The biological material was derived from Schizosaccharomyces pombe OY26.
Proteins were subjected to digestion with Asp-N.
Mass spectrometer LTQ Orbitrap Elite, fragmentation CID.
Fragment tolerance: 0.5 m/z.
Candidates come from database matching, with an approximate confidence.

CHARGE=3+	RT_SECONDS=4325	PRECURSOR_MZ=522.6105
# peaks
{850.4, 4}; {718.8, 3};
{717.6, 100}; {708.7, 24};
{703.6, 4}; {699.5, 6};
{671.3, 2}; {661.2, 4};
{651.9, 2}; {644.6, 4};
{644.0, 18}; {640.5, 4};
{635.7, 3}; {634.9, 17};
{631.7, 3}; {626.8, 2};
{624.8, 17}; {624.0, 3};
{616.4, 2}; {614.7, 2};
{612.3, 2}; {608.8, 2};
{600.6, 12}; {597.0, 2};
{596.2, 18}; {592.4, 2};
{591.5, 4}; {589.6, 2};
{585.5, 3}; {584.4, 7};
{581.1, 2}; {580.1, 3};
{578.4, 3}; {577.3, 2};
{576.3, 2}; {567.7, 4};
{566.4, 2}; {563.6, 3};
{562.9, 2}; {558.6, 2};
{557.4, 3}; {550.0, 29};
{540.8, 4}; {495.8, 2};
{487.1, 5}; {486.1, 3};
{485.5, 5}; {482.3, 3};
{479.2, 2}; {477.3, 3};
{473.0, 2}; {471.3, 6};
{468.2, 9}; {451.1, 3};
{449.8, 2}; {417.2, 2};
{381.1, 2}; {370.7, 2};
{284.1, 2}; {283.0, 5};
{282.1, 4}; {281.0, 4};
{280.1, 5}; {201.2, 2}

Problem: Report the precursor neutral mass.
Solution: Computed: 1564.810 Da. Method: (m/z − 1.00728) × 3.

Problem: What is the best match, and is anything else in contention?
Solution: DAKGVISGKLETSFN
P(correct): 99%

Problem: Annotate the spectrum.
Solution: 280.1 y2 | 468.2 y4 | 471.3 b5 | 584.4 b6 | 671.3 b7 | 550.0 b11++ | 600.6 b12++ | 644.0 b13++ | 717.6 b14++ | 634.9 b13-H2O++ | 708.7 b14-H2O++ | 585.5 b6 isotope

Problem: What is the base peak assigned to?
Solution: The annotation at m/z 717.6 is b14++, which stands for the first 14 residues (DAKGVISGKLETSF), charge 2+.

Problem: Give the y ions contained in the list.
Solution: y2 and y4.

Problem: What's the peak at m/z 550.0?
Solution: m/z 550.0 is assigned as b11++, that is, the first 11 residues (DAKGVISGKLE), charge 2+.